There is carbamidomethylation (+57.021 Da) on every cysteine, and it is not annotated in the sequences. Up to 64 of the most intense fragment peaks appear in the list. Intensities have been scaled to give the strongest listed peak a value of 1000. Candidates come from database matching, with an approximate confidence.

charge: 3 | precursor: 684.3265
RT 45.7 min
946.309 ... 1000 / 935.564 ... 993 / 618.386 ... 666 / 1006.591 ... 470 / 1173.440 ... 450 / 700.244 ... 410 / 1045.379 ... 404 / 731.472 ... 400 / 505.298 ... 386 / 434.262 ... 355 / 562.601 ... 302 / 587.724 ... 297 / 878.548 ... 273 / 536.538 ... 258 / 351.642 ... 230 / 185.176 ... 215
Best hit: MDPDGEDADVAGFLLAVSTK
Chance of being right: 90%
Competing matches: nothing close
Molecular formula: C88H139N21O33S
Mass error: +0.6 ppm
Cleavages seen: 8 of 19
Species: Ferrimicrobium acidiphilum
Precursor neutral mass: 2049.958 Da
Residues the ladder does not order: M1-D9, V17-K20
Ions assigned:
946.309 ... 1000 = b9 / 935.564 ... 993 = y9 / 618.386 ... 666 = y6 / 1006.591 ... 470 = y10 / 1173.440 ... 450 = b12 / 700.244 ... 410 = unassigned / 1045.379 ... 404 = b10 / 731.472 ... 400 = y7 / 505.298 ... 386 = y5 / 434.262 ... 355 = y4 / 562.601 ... 302 = unassigned / 587.724 ... 297 = unassigned / 878.548 ... 273 = y8 / 536.538 ... 258 = unassigned / 351.642 ... 230 = unassigned / 185.176 ... 215 = unassigned

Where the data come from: The sample under study is from Ferrimicrobium acidiphilum DSM 19497. Conditions of this sample: strain: DSM 19497; material: cells. For digestion, trypsin was used. MS instrument: Orbitrap Fusion | fragmentation: HCD.